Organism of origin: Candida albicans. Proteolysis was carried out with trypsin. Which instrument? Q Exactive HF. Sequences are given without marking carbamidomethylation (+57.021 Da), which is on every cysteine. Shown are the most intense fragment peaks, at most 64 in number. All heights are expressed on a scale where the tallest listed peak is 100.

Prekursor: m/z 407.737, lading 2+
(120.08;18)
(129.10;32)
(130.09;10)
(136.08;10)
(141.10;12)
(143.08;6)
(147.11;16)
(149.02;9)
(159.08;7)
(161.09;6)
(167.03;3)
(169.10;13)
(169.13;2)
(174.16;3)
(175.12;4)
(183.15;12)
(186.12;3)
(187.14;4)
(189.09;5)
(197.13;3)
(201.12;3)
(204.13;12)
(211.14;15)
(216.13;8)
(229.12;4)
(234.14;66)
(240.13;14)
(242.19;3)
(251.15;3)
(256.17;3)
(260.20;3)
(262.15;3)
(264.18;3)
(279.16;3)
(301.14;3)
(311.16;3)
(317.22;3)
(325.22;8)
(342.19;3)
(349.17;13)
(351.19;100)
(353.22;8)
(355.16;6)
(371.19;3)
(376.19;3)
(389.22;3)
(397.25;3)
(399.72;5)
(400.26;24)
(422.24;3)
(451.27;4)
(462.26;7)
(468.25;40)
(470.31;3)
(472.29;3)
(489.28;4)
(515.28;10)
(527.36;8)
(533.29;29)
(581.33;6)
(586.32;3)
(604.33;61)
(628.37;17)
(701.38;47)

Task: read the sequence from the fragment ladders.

The neutral mass calculated from the precursor m/z 407.737 and charge 2+ is 813.459 Da.

y ladder from the C-terminus, baseline water + proton = 19.018:
y1 147.11: +128.09 = K
y2 234.14: +87.03 = S
y3 349.17: +115.03 = D
y4 462.26: +113.09 = L/I
y5 533.29: +71.03 = A
y6 604.33: +71.04 = A
y7 701.38: +97.05 = P
From the final y ion to the full peptide (MH+): 113.09 = L/I

Starting from a proton (1.007), the b series reads from the N-terminus:
b2 211.14: +210.13 = possibly L/I + P
b4 353.22: +142.08 = possibly A + A
b6 581.33: +228.11 = possibly D + L/I, or E + V, or M + P
Final b -> MH+ less water: 215.13 = possibly K + S

Answer: the peptide is LPAAIDSK, with calculated mass 813.460 Da. The mass differences alone cannot distinguish L from I.

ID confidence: very high, 99%
Peak labels:
129.10	y1-H2O
130.09	y1-NH3
141.10	int. PA-CO
143.08	int. AA
147.11	y1
169.10	int. PA
183.15	a2
201.12	int. ID-CO
211.14	b2
216.13	y2-H2O
229.12	int. ID
234.14	y2
240.13	int. PAA
256.17	int. AAI
325.22	a4
342.19	y7-H2O²⁺
349.17	y3
351.19	y7²⁺
353.22	b4
371.19	int. AAID
462.26	y4
468.25	int. PAAID
515.28	y5-H2O
533.29	y5
581.33	b6
586.32	y6-H2O
604.33	y6
701.38	y7